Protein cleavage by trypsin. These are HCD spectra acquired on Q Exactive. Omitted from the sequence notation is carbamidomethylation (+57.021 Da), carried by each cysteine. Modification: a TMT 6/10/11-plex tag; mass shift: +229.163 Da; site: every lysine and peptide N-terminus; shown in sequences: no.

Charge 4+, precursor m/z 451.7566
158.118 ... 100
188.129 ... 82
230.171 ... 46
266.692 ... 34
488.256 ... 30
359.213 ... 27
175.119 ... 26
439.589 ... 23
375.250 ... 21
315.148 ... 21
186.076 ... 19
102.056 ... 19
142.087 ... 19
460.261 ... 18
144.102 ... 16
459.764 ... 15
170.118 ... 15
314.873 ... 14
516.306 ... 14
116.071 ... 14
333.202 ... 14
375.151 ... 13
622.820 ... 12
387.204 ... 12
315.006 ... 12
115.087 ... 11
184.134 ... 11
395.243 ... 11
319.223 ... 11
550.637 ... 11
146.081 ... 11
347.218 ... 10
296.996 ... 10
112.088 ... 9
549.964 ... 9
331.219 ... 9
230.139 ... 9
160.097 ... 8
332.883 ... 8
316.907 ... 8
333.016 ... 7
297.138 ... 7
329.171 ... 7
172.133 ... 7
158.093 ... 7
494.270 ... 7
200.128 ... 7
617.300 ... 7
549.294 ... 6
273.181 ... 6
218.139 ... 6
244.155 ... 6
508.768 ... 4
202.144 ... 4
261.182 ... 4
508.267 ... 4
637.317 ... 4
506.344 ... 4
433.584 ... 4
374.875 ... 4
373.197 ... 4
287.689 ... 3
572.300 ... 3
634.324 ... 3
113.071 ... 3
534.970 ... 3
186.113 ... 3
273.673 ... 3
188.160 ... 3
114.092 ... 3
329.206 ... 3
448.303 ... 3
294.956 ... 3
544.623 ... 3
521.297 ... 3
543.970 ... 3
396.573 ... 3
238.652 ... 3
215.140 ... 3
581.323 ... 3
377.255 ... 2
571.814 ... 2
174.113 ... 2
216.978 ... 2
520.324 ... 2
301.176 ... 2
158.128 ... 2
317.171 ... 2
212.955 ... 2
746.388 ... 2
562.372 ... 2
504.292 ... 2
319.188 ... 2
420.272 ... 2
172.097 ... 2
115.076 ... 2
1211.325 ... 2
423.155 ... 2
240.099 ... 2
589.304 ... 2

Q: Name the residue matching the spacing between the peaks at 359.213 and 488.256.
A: The interval measures 129.043 and matches glutamate (E), residue mass 129.043.

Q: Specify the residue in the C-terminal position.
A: Arginine, R.

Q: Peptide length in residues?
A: It has 10 residues.

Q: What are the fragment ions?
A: 102.056 [immonium E] | 112.088 [immonium R-17] | 158.093 [y(1)-17] | 175.119 [y(1)] | 230.171 [cleaved tag] | 266.692 [y(2)(2+)] | 359.213 [b(1)] | 387.204 [b(4)(2+)] | 395.243 [y(4)(2+)] | 396.573 [y(7)(3+)] | 439.589 [y(8)(3+)] | 459.764 [y(5)(2+)] | 460.261 [a(2)] | 488.256 [b(2)] | 508.267 [b(6)(2+)] | 508.768 [b(6)(2+) 13C] | 516.306 [y(6)(2+)] | 543.970 [b(9)(3+)] | 572.300 [b(7)(2+)] | 589.304 [a(3)] | 617.300 [b(3)]

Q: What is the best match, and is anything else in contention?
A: {"EEERLEQEKR": "almost certain"}

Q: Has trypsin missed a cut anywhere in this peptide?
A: 2 found, after R4 and K9.